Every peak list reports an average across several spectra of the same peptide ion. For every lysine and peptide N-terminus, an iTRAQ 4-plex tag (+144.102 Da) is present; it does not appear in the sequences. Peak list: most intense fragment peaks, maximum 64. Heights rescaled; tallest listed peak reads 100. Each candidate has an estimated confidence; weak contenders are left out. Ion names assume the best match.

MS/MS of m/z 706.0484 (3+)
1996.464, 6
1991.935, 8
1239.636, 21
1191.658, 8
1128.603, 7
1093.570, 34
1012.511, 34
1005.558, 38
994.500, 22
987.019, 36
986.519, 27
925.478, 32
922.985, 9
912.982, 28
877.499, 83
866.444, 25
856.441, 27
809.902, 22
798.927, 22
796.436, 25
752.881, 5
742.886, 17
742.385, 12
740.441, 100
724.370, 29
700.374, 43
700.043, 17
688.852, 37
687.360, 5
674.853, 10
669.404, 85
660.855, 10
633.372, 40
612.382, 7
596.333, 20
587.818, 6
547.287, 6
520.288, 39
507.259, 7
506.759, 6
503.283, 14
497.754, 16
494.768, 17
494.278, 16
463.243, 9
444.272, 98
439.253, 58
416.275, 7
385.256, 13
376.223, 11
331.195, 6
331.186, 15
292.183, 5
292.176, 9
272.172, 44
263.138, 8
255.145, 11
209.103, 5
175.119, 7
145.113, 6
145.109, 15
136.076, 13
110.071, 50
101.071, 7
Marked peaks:
  101.071 immonium Q
  110.071 immonium H
  136.076 immonium Y
  145.109 tag ion
  175.119 y1
  209.103 int HA
  255.145 y2-NH3
  272.172 y2
  292.176 b1
  385.256 y3
  439.253 y8 2+
  494.768 y9-NH3 2+
  503.283 y9 2+
  520.288 b3
  587.818 y11-NH3 2+
  596.333 y11 2+
  612.382 y5
  633.372 b4
  660.855 y12 2+
  669.404 y6
  688.852 b10 2+
  700.043 prec-H2O 3+
  700.374 prec-NH3 3+
  724.370 b11 2+
  740.441 y7
  742.385 y13 2+
  742.886 y13 2+ isotope
  752.881 b12 2+
  796.436 b5
  798.927 y14 2+
  809.902 b13 2+
  856.441 y15 2+
  866.444 b14 2+
  877.499 y8
  912.982 y16 2+
  922.985 b15 2+
  925.478 b6
  994.500 b7-H2O
  1005.558 y9
  1012.511 b7
  1093.570 b8-H2O
  1191.658 y11
  1239.636 b9
Interpretation: FIDIYESVQHAGNIIPR
Estimated confidence: very strong
Chemical formula: C94[13C]3H150N25[15N]O27
Monoisotopic mass: 2115.1235 Da
Matched intensity: 79%
Order taken from the database: none

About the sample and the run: This one is from Plasmodium falciparum. Tandem mass spectra were obtained by HCD.